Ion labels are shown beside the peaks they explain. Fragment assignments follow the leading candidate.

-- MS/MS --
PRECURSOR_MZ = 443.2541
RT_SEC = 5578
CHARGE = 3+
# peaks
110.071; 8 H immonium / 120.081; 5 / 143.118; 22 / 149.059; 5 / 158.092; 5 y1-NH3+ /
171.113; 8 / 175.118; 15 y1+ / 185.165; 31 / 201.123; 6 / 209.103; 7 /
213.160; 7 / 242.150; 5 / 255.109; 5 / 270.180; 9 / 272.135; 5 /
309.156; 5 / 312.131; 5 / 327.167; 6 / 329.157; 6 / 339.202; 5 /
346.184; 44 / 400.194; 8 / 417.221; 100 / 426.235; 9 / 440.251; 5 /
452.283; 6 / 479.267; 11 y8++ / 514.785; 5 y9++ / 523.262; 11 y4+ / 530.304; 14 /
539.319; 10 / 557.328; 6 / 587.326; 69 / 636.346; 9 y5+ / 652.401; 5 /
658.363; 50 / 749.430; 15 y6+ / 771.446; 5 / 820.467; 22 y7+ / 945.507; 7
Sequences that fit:
#1 VSLAHALIGW[Trp->Kynurenin]TR, 85%
Modified residues: oxidation to kynurenine on W10
Calculated monoisotopic mass: 1326.7408 Da
Intensity explained: 17%
Protein match: Probable fatty acid synthase Fas (Fatty acid synthetase) (fas, P95029)
Residues the ladder does not order: V1-L3, G9-T11

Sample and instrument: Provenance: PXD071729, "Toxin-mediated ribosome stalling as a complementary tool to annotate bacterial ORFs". Organism: Mycobacterium tuberculosis H37Rv. The peptides come from proteins digested with trypsin. Instrument: Orbitrap Eclipse.